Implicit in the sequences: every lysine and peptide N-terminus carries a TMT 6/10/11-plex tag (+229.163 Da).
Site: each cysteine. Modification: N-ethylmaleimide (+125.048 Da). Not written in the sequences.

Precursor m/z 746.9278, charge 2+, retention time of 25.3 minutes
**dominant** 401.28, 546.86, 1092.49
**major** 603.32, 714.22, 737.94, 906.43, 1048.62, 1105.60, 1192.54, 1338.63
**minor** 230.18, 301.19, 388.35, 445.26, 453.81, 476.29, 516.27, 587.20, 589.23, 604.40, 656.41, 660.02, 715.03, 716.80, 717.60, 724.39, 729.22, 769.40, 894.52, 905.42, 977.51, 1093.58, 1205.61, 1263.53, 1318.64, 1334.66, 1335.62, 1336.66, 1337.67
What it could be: {"ASGPGGLHADLLR": 0.99}
Modified residues: only the fixed ones
Elemental formula: C62[13C]4H110N19[15N]O19
Mass error: +3.3 ppm
Intensity explained: 71%
Bonds covered: 12 of 12
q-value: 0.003
From protein: Succinate-semialdehyde dehydrogenase, mitochondrial (Aldh5a1, Q8BWF0)
Protein positions: 36-48
Observed mass: 1491.841 Da
Specificity: one end was not made by the enzyme
Order taken from the database: none
Fragment matches: b10 1092.49 | b10++ 546.86 | y3 401.28 | prec-H2O++ 737.94 | y12 1192.54 | b11++ 603.32 | b8 906.43 | y10 1048.62 | y11 1105.60 | b7 769.40 | b3 445.26 | b12++ 660.02 | y6 724.39 | b12 1318.64 | b8++ 453.81 | b1 301.19 | b10 isotope 1093.58 | b6 656.41 | y5 587.20 | b9 977.51 | y9++ 476.29 | b2 388.35 | b11 1205.61 | y4 516.27 | y8 894.52

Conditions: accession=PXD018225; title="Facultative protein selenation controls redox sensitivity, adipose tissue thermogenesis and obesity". Sample origin: Mus musculus. Proteins were digested with trypsin. Mass spectrometer LTQ Orbitrap Velos, fragmentation CID. Fragment masses are of low resolution, good to about 0.5 m/z.